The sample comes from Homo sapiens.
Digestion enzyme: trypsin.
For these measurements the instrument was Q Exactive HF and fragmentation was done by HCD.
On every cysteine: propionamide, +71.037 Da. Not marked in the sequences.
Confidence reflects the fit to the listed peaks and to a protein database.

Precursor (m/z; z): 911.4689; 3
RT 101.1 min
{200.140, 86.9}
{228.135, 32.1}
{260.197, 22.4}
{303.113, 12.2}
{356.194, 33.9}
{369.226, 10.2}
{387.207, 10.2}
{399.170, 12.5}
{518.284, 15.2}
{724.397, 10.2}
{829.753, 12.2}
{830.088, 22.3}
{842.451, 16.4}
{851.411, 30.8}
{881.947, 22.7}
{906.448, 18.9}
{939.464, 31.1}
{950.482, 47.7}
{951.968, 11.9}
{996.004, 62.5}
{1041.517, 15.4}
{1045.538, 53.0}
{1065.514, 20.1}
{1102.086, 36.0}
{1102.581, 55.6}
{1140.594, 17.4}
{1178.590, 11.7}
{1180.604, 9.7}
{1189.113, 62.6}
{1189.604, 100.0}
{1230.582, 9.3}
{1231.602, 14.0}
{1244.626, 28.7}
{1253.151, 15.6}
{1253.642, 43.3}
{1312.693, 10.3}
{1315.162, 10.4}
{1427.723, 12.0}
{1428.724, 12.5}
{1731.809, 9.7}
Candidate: NLQCLVIDEADRILDVGFEEELK
Est. probability: 99%
Modifications: only the fixed ones
Monoisotopic mass: 2731.3738 Da
Cleavages seen: 14 of 22
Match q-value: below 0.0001
From protein: ATP-dependent RNA helicase DDX18 (DDX18, Q9NVP1)
Location: 326-348
Taxon: Homo sapiens
Neutral mass: 2731.385 Da
Order taken from the database: N1-L2, E9-D11, R12-I13, G17-E19, L22-K23
Fragment ions: 200.140 (a2) | 228.135 (b2) | 260.197 (y2) | 303.113 (internal-QC) | 356.194 (b3) | 387.207 (internal-CLV) | 518.284 (y4) | 724.397 (y12^2) | 851.411 (y7) | 881.947 (y15^2) | 939.464 (y16^2) | 950.482 (y8) | 996.004 (y17^2) | 1045.538 (y18^2) | 1065.514 (y9) | 1102.086 (y19^2) | 1102.581 (y19^2+i) | 1178.590 (y10) | 1180.604 (y20-NH3^2) | 1189.113 (y20^2) | 1189.604 (y20^2+i) | 1244.626 (y21-NH3^2) | 1253.151 (y21^2) | 1253.642 (y21^2+i)